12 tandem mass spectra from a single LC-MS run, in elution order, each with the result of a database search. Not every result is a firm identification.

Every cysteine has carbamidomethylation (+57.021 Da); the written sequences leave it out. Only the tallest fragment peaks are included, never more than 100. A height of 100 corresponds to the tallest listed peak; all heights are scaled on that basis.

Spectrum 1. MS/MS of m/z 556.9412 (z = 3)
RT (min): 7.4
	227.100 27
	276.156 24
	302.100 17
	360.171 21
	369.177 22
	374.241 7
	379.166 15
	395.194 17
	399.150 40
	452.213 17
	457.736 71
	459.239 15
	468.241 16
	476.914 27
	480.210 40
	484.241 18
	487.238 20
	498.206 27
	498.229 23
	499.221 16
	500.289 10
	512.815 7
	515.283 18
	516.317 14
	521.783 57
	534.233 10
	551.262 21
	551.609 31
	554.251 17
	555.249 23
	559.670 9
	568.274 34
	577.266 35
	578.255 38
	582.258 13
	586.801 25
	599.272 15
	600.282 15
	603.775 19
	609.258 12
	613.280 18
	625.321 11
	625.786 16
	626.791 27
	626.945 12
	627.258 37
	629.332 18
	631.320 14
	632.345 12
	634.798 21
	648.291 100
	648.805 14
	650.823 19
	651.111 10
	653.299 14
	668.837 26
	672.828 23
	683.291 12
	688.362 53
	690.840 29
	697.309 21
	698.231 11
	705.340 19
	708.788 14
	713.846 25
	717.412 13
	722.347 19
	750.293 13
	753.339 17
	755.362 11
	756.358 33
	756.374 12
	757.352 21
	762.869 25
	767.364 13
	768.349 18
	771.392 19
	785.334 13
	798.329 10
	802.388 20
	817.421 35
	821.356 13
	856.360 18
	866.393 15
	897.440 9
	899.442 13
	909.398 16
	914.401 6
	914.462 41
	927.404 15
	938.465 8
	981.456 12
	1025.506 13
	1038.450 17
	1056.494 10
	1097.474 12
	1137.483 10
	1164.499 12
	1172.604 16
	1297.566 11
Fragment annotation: y3 = 374.24 | y5 = 516.32 | y7 = 688.36 | y8 = 817.42 | y9 = 914.46 | y9²⁺ = 457.74 | y10²⁺ = 521.78 | y12²⁺ = 650.82 | b3 = 369.18 | b4 = 498.23 | b5 = 627.26 | b6 = 755.36 | b8 = 981.46 | b12²⁺ = 648.29 | y9-NH3 = 897.44 | b4-H2O = 480.21 | b5-H2O = 609.26 | b11-H2O²⁺ = 603.78 | b14-NH3²⁺ = 753.34 | a5 = 599.27 | prec-NH3³⁺ = 551.26 | internal EGD = 302.10 | internal PEGD = 399.15 | internal EEKP = 484.24 | internal KEEK = 515.28
Suggested sequence: [-18.0106]-EEKEEKPEGDAALNK, probability 75%; alternatively something else, probability 25%

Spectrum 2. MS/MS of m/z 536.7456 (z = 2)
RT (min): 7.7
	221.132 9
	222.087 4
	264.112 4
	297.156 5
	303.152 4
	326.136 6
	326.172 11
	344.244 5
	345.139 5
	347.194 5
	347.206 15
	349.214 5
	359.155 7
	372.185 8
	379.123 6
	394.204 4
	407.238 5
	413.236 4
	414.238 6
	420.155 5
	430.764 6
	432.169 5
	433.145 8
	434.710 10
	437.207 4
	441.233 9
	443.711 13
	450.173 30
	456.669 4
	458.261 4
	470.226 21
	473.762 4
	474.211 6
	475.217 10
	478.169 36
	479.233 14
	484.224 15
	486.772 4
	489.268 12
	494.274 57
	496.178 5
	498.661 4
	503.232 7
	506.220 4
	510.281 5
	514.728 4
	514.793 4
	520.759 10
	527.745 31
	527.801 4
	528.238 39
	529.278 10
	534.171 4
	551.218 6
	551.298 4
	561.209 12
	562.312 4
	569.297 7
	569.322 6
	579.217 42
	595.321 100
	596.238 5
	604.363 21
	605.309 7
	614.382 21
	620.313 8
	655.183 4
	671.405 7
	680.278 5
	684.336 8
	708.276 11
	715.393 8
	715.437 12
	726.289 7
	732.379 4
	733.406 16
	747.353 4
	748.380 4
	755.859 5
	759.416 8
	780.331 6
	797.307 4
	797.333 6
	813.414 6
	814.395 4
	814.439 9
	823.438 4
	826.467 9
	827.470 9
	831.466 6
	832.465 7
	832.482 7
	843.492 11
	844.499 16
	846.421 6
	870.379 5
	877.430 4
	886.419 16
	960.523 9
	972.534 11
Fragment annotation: y3 = 347.21 | y4 = 494.27 | y5 = 595.32 | y6 = 732.38 | y8 = 886.42 | y8²⁺ = 443.71 | y9²⁺ = 479.23 | b5 = 478.17 | b6 = 579.22 | b7 = 726.29 | b8 = 797.33 | y8-H2O²⁺ = 434.71 | y9-H2O²⁺ = 470.23 | b6-H2O = 561.21 | b7-H2O = 708.28 | a5 = 450.17 | prec-H2O²⁺ = 527.75 | prec-NH3²⁺ = 528.24
Suggested sequence: DAN[-17.0265]GHTFATR, probability 75%; alternatively something else, probability 25%

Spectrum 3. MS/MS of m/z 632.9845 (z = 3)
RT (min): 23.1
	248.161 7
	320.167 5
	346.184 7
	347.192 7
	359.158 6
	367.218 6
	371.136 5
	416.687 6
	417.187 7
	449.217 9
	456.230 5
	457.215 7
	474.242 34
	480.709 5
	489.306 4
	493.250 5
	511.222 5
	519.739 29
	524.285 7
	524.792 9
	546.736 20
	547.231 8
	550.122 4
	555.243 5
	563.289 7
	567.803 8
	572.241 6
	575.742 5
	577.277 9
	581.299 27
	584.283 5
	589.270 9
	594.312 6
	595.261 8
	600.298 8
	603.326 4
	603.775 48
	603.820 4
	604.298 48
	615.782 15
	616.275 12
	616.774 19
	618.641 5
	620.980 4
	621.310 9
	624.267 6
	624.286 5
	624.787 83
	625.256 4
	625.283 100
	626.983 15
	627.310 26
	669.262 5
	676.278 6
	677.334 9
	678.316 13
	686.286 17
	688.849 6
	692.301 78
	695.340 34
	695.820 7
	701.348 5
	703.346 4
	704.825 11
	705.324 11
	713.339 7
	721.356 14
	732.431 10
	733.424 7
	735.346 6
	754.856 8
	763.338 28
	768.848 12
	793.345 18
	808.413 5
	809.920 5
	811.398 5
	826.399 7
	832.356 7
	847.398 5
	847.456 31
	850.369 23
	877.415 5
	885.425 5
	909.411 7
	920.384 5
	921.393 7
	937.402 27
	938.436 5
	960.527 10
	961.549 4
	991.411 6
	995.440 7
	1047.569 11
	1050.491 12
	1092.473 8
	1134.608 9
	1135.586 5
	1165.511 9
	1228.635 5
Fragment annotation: y5 = 603.33 | b2 = 320.17 | b3 = 449.22 | b5 = 692.30 | b6 = 763.34 | b7 = 850.37 | b8 = 937.40 | b9 = 1050.49 | b10 = 1165.51 | b12²⁺ = 704.83 | y11-NH3²⁺ = 594.31 | b7-H2O = 832.36 | b7-H2O²⁺ = 416.69 | b8-NH3 = 920.38 | b12-H2O²⁺ = 695.82 | a6 = 735.35 | a8 = 909.41 | prec-NH3³⁺ = 626.98 | b7-H2O²⁺ isotope = 417.19 | b12²⁺ isotope = 705.32 | b8-NH3 isotope = 921.39
Suggested sequence: RYEENASSLDKDQ[+0.9840]IVK selected as M+1, probability 55%; alternatively RYEENASSLDKDQIVK selected as M+2, probability 30%
The extra dalton could be deamidation or an isotope peak.

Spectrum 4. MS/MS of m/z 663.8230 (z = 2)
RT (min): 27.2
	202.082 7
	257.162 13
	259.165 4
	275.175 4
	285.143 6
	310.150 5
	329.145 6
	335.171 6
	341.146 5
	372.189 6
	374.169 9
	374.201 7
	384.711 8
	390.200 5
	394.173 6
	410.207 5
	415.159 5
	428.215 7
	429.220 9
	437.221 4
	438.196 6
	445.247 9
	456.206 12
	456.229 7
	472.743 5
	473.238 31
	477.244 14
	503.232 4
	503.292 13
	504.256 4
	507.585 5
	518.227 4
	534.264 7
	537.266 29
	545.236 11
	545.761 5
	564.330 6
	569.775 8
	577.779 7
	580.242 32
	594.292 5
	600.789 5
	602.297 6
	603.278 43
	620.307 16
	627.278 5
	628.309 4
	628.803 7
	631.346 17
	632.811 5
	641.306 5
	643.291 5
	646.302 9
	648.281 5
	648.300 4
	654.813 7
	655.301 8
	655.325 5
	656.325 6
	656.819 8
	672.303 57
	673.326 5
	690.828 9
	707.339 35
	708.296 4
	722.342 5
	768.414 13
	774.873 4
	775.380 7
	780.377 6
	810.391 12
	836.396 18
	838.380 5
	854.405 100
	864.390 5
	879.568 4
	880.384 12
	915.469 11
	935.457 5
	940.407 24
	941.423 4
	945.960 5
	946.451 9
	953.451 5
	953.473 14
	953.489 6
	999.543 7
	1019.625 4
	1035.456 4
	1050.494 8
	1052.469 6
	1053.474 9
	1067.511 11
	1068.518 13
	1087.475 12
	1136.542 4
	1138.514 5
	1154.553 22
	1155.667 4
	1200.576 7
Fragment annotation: y2 = 275.18 | y3 = 390.20 | y7 = 854.41 | y8 = 953.47 | y8²⁺ = 477.24 | y9 = 1067.51 | y9²⁺ = 534.26 | y10 = 1154.55 | y10²⁺ = 577.78 | y11²⁺ = 628.31 | b4 = 374.17 | b5 = 473.24 | b6 = 620.31 | b7 = 707.34 | b8 = 838.38 | b10 = 1052.47 | y2-H2O = 257.16 | y3-H2O = 372.19 | y7-H2O = 836.40 | y8-H2O = 935.46 | y9-NH3 = 1050.49 | y10-H2O = 1136.54 | b5-NH3 = 456.21 | b6-H2O = 602.30 | b6-NH3 = 603.28 | b10-NH3 = 1035.46 | prec-H2O²⁺ = 654.81 | prec-NH3²⁺ = 655.30 | internal SN = 202.08 | y9 isotope = 1068.52
Suggested sequence: ATSNVFSMVDQK, probability 75%; alternatively something else, probability 25%

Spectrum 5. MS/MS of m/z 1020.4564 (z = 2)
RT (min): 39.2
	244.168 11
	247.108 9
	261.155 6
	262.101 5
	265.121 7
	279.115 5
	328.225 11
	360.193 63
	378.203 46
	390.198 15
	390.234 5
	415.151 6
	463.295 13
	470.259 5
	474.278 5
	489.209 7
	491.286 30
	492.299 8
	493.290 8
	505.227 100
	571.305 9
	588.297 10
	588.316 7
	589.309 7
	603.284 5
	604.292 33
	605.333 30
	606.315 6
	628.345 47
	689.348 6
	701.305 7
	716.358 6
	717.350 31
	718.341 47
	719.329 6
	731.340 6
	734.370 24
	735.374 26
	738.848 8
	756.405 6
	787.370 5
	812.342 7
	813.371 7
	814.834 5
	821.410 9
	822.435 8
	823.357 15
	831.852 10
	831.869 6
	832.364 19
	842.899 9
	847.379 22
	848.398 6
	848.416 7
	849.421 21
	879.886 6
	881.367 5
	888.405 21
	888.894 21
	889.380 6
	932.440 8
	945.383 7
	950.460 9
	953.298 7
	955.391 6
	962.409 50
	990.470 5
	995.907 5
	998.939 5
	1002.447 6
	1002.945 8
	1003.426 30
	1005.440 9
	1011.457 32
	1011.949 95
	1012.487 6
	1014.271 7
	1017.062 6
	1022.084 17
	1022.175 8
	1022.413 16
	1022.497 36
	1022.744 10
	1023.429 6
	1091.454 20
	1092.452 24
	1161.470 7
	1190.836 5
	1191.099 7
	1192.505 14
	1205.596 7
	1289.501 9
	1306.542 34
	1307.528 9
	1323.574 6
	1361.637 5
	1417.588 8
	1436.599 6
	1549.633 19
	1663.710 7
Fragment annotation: -
Suggested sequence: no confident match

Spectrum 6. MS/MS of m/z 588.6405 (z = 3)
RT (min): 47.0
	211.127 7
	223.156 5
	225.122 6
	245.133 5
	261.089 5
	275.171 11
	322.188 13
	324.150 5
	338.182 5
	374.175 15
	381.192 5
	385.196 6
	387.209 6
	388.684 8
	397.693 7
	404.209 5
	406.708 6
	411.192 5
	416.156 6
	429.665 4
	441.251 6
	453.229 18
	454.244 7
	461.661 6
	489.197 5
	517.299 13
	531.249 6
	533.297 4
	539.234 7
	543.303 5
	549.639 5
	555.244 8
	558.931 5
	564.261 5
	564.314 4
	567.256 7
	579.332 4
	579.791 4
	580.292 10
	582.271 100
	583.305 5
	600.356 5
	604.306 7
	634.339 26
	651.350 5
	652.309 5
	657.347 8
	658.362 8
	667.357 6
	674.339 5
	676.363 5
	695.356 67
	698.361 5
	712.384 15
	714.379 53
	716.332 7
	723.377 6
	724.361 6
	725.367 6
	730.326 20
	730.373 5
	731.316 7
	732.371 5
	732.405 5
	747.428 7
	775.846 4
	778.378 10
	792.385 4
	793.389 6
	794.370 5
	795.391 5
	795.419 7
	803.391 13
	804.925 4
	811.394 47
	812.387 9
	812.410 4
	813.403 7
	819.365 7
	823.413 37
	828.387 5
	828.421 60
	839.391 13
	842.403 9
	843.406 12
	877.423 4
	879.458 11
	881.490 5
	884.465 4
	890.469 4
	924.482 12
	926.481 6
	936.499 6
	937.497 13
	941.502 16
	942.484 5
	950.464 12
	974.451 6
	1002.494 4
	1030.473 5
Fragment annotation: y2 = 275.17 | y4 = 517.30 | y7 = 714.38 | y8 = 828.42 | y9 = 941.50 | b3 = 322.19 | b4 = 453.23 | b5 = 582.27 | b6 = 695.36 | b7 = 823.41 | b8 = 936.50 | y5-NH3 = 583.31 | y8-NH3 = 811.39 | y9-NH3 = 924.48 | b5-H2O = 564.26 | a6 = 667.36 | a7 = 795.42 | internal LM = 245.13 | internal ME = 261.09 | internal LME = 374.18
Suggested sequence: AHLMEIQLNGGT[-18.0106]IEQK, probability 85%; alternatively something else, probability 15%

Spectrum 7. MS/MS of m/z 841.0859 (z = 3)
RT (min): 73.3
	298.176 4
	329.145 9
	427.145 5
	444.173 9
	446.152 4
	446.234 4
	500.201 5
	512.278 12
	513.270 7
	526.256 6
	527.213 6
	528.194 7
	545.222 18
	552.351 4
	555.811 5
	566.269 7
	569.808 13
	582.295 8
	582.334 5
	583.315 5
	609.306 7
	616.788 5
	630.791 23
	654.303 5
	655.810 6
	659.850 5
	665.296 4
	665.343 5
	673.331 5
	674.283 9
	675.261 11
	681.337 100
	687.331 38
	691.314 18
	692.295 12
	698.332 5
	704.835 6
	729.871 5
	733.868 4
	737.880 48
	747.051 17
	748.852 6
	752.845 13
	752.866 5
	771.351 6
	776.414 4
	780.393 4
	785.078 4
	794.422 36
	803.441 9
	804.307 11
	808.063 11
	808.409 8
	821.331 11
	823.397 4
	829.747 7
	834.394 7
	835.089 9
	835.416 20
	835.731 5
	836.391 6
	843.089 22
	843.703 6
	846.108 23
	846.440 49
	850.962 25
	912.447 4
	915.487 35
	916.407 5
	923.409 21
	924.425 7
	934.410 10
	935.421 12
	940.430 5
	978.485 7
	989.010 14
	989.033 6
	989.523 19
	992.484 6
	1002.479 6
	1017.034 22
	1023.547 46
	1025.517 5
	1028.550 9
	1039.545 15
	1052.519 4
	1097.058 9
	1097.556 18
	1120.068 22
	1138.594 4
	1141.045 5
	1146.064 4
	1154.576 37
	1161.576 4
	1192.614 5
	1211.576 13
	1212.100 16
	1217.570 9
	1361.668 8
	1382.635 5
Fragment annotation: y14²⁺ = 794.42 | y15²⁺ = 850.96 | y16²⁺ = 915.49 | y17²⁺ = 989.01 | y18²⁺ = 1039.55 | y19²⁺ = 1097.06 | y20²⁺ = 1154.58 | y21²⁺ = 1211.58 | y21³⁺ = 808.06 | b3 = 329.15 | b4 = 444.17 | b5 = 545.22 | b6 = 692.30 | b7 = 821.33 | b8 = 934.41 | y20-NH3²⁺ = 1146.06 | b4-NH3 = 427.15 | b5-H2O = 527.21 | b5-NH3 = 528.19 | b6-H2O = 674.28 | b6-NH3 = 675.26 | b7-NH3 = 804.31 | b8-H2O = 916.41 | b20-H2O²⁺ = 1097.56 | prec-H2O³⁺ = 835.09 | prec-NH3³⁺ = 835.42 | internal NDDT = 446.15 | b8 isotope = 935.42
Suggested sequence: VNDDTFELVIP[+15.9949]NVKPDDQGVYK, probability 20%; alternatively VNDDTFELVIPNVKP[+15.9949]DDQGVYK, probability 15%; alternatively something else, probability 65%
The site of the modification is ambiguous.

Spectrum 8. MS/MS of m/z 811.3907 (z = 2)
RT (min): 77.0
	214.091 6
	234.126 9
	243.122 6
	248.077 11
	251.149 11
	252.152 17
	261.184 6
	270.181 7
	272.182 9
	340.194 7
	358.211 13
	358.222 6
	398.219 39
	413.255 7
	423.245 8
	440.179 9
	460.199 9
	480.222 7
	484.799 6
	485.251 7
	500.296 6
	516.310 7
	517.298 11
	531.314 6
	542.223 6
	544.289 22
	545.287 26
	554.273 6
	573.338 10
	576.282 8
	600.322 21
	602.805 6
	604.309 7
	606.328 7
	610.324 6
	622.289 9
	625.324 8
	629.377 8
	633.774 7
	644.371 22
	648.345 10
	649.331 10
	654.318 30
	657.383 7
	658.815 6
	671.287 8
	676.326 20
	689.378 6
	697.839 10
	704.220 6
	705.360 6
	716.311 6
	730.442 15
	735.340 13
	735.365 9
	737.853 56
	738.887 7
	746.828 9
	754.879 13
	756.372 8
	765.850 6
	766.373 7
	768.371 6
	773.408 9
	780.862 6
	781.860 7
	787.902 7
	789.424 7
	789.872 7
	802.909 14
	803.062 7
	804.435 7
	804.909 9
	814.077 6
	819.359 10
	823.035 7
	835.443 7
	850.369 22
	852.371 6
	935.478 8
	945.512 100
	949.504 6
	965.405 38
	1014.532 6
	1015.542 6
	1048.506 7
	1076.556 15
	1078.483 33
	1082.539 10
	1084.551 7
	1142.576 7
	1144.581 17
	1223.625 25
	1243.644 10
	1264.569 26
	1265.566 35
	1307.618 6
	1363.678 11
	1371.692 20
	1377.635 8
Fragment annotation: y6 = 735.34 | y7 = 850.37 | y8 = 965.41 | y9 = 1078.48 | y10 = 1264.57 | y11 = 1377.64 | y12²⁺ = 737.85 | b3 = 358.21 | b4 = 544.29 | b5 = 657.38 | a5 = 629.38 | y10 isotope = 1265.57
Suggested sequence: FPIWLDDGCE[+14.0157]VTR, probability 75%; alternatively FPIWLDDGCEVTR[+14.0157], probability 5%; alternatively something else, probability 20%
The site of the modification is ambiguous.

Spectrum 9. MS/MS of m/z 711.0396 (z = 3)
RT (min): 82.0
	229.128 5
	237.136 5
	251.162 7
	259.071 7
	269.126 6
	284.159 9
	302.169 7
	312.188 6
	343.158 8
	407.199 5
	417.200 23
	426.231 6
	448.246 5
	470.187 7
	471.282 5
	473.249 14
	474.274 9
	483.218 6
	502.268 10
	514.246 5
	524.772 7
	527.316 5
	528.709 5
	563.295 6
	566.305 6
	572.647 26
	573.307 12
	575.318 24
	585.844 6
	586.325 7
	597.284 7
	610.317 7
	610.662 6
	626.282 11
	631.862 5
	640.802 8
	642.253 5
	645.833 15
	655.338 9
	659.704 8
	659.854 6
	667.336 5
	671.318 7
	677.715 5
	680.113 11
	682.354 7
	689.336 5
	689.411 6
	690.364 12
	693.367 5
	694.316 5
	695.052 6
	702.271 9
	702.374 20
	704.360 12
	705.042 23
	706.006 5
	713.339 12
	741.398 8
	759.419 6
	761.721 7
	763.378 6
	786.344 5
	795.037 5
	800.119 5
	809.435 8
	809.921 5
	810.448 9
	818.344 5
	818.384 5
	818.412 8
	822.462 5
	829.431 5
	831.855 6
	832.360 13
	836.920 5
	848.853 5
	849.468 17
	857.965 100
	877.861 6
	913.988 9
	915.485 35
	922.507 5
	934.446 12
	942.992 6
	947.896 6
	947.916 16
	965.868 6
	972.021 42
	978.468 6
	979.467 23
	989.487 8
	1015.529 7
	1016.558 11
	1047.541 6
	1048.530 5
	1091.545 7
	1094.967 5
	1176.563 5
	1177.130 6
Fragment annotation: -
Suggested sequence: not identified

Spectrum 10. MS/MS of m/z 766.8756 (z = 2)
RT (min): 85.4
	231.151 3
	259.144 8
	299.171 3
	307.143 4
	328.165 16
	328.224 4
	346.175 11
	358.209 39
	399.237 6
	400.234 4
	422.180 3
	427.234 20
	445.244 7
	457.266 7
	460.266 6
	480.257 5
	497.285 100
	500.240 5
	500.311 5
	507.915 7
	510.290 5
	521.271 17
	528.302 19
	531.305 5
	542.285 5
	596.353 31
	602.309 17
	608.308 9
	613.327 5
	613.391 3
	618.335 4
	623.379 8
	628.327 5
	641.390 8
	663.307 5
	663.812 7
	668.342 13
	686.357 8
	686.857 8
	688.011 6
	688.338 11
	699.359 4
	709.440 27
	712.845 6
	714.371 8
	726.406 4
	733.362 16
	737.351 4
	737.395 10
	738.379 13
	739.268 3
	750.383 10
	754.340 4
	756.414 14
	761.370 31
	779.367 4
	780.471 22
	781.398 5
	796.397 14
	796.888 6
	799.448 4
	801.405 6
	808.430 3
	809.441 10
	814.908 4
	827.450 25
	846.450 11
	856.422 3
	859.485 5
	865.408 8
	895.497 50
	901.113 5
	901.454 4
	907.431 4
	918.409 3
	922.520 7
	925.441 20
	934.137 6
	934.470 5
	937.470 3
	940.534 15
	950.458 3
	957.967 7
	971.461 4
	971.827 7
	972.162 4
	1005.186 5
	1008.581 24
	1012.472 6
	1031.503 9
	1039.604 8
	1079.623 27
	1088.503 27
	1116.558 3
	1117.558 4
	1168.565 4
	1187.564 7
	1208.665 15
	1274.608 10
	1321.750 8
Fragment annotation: y4 = 358.21 | y5 = 521.27 | y6 = 668.34 | y7 = 796.40 | y8 = 925.44 | y9 = 1088.50 | y10 = 1187.56 | b3 = 346.18 | b4 = 445.24 | b5 = 608.31 | b6 = 737.35 | b7 = 865.41 | b8 = 1012.47 | y7-NH3 = 779.37 | y8-H2O = 907.43 | b3-H2O = 328.17 | b4-H2O = 427.23
Suggested sequence: [+27.9949]-FVAVYEQFYPGGK, probability 75%; alternatively something else, probability 25%

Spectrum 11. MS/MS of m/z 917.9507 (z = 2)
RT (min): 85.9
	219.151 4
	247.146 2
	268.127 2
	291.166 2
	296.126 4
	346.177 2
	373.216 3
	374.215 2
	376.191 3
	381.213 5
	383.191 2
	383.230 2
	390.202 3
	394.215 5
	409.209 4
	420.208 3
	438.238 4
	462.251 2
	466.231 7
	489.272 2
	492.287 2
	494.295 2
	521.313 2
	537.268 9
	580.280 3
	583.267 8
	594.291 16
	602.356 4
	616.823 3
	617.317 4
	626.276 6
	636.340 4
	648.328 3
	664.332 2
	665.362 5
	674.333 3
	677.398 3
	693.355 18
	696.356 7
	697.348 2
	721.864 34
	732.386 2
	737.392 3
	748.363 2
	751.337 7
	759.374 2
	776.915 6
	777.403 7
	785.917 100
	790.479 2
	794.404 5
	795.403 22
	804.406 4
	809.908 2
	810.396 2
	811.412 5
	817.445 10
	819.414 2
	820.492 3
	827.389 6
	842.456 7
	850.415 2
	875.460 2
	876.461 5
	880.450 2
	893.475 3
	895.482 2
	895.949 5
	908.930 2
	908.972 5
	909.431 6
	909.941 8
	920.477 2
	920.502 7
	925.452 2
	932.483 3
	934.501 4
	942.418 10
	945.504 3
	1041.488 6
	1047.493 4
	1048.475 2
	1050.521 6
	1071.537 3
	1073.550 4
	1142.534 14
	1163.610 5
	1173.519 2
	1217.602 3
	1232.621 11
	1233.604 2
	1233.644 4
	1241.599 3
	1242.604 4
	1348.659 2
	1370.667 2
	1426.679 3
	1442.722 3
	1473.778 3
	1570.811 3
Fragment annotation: y4 = 420.21 | y5 = 583.27 | y6 = 696.36 | y7 = 827.39 | y8 = 942.42 | y9 = 1041.49 | y10 = 1142.53 | y11 = 1241.60 | y13 = 1426.68 | b3 = 296.13 | b4 = 409.21 | b5 = 466.23 | b6 = 594.29 | b7 = 693.36 | b8 = 794.40 | b9 = 893.48 | y15-H2O²⁺ = 809.91 | y15-NH3²⁺ = 810.40 | b9-H2O = 875.46 | a3 = 268.13 | a4 = 381.21 | a5 = 438.24 | a7 = 665.36 | prec-H2O²⁺ = 908.93 | prec-NH3²⁺ = 909.43 | prec-NH3²⁺ isotope = 909.94 | y11 isotope = 1242.60
Suggested sequence: DT[-18.0106]PIGQVTVDMIYGGMR, probability 45%; alternatively D[-18.0106]TPIGQVTVDMIYGGMR, probability 25%; alternatively something else, probability 30%
The site of the modification is ambiguous.

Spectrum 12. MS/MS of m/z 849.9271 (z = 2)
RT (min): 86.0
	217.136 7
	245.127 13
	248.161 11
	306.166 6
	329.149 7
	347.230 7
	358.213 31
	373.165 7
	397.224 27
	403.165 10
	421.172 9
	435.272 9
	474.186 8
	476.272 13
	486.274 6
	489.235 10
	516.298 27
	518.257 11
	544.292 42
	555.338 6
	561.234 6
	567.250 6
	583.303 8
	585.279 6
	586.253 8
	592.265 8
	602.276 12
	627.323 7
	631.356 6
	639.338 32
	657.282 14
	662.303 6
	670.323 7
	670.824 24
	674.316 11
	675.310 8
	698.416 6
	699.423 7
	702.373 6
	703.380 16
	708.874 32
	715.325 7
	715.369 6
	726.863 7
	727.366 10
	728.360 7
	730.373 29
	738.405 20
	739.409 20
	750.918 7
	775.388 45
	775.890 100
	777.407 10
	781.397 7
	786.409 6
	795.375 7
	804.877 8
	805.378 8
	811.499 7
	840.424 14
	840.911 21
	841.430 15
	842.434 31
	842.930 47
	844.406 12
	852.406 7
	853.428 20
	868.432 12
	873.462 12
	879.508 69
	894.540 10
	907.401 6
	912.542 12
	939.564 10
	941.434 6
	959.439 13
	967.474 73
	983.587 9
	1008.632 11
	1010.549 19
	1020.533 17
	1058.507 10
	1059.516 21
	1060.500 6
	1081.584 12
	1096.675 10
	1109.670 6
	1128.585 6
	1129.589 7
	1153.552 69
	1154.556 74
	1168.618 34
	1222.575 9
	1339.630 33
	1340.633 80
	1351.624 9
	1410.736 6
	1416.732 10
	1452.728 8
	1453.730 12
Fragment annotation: y2 = 248.16 | y3 = 347.23 | y4 = 476.27 | y5 = 639.34 | y6 = 738.41 | y7 = 853.43 | y8 = 967.47 | y9 = 1153.55 | y10 = 1339.63 | y10²⁺ = 670.32 | y11 = 1452.73 | y11²⁺ = 726.86 | y12²⁺ = 775.39 | b2 = 245.13 | b3 = 358.21 | b4 = 544.29 | b5 = 730.37 | b6 = 844.41 | b7 = 959.44 | b8 = 1058.51 | b7-H2O = 941.43 | a2 = 217.14 | a4 = 516.30 | a5 = 702.37 | internal PIW = 397.22 | internal PIWW = 583.30 | y10²⁺ isotope = 670.82 | a5 isotope = 703.38 | y11²⁺ isotope = 727.37 | y6 isotope = 739.41 | y12²⁺ isotope = 775.89 | b8 isotope = 1059.52 | y9 isotope = 1154.56 | y10 isotope = 1340.63 | y11 isotope = 1453.73
Suggested sequence: FPIWWNDVYQ[+0.9840]VTK selected as M+2, probability 55%; alternatively something else, probability 45%

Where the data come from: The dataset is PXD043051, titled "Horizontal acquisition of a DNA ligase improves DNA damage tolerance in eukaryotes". Sample origin: Adineta vaga. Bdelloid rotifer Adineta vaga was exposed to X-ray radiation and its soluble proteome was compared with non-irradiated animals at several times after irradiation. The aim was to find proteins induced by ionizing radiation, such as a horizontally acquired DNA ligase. Recorded for this sample: material: whole animal soluble protein extract. Cleaved with trypsin. The spectra were recorded on timsTOF Pro.